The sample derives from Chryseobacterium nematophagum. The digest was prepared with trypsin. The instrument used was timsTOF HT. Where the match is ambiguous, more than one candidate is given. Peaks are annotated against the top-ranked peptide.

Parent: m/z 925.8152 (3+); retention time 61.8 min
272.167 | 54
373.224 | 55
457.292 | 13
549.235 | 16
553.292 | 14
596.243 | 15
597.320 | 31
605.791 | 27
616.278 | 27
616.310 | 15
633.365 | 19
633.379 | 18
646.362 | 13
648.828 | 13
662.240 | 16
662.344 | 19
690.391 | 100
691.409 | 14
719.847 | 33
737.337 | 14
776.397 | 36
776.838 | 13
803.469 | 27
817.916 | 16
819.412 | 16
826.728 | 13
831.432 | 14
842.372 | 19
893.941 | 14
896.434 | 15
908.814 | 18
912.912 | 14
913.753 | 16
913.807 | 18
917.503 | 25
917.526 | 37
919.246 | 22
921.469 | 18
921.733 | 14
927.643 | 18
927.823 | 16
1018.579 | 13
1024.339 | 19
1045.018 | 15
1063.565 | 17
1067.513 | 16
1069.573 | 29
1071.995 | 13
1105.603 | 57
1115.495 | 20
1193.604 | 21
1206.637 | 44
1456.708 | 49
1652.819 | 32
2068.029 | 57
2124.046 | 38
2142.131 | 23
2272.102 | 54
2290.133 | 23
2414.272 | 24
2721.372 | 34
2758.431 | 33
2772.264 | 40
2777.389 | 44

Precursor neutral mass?
(m/z − 1.00728) × 3 = 2774.424 Da.

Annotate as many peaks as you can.
y6 690.391, y10 1105.603, b21-H2O 2068.029, y3 373.224, y2 272.167, b23-H2O 2272.102, b15 1456.708, y11 1206.637, y8 917.526, b17-H2O 1652.819, PSAILD internal 597.320, b7-H2O 616.278, y7 803.469, b23 2290.133, y20 2142.131, b12 1115.495, y5 633.365, b9-H2O 842.372, y9 1018.579

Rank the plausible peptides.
{"IGMGTSSPEPSAILDLTSTNLGFLTPR": 0.99}

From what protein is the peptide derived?
Uncharacterized protein (D1632_14965, A0A3M7LBG2), residues 145 to 171; number of other genes with the same peptide: 3.